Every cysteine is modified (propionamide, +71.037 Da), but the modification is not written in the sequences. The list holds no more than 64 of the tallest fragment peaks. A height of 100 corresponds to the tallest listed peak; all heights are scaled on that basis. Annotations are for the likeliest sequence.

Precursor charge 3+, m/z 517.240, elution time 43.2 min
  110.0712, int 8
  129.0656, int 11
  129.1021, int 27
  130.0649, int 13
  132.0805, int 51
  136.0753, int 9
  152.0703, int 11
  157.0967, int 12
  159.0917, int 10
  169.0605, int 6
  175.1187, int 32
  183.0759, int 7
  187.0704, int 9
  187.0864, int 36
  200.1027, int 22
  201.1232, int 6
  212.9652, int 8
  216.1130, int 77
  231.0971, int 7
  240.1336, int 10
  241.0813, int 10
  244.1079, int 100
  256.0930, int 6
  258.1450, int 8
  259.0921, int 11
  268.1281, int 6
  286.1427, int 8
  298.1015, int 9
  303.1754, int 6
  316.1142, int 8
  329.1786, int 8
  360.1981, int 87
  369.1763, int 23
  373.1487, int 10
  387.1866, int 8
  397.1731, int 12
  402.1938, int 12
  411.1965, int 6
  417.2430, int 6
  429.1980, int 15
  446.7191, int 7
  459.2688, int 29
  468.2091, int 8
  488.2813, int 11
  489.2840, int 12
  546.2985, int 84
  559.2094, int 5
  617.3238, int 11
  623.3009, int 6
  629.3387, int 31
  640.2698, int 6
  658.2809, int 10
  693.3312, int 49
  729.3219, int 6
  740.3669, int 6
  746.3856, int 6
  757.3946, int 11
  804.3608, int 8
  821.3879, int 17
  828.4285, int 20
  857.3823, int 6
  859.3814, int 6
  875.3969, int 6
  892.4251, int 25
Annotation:
| m/z | ion |
|---|---|
| 175.1187 | y1 |
| 303.1754 | y2 |
| 360.1981 | y3 |
| 459.2688 | y4 |
| 546.2985 | y5 |
| 693.3312 | y6 |
| 821.3879 | y7 |
| 411.1965 | y7^2 |
| 892.4251 | y8 |
| 446.7191 | y8^2 |
| 244.1079 | b2 |
| 373.1487 | b3 |
| 559.2094 | b5 |
| 658.2809 | b6 |
| 729.3219 | b7 |
| 857.3823 | b8 |
| 629.3387 | y6-CH4SO |
| 757.3946 | y7-CH4SO |
| 804.3608 | y7-NH3 |
| 402.1938 | y7-H2O^2 |
| 828.4285 | y8-CH4SO |
| 875.3969 | y8-NH3 |
| 640.2698 | b6-H2O |
| 216.1130 | a2 |
| 129.1021 | internal GV-CO |
| 157.0967 | internal GV |
| 169.0605 | internal EG-H2O |
| 187.0704 | internal EG |
| 200.1027 | internal AQ |
| 231.0971 | internal EE-CO |
| 241.0813 | internal EE-H2O |
| 259.0921 | internal EE |
| 298.1015 | internal EEG-H2O |
| 316.1142 | internal EEG |
| 159.0917 | imm(W) |
Ranked matches:
1. GWEEGVAQM(+15.99)SVGQR, high
Modified residues: oxidation on M9
Calculated mass: 1548.6991 Da
Explained intensity: 70%
Taxon: Bos taurus

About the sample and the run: The sample comes from Bos taurus. Sample conditions: strain: German Holstein; material: kidney cortex and medulla; medium: total mixed ration, 15% crude protein. Digested with trypsin. The mass spectrometer was Q Exactive HF.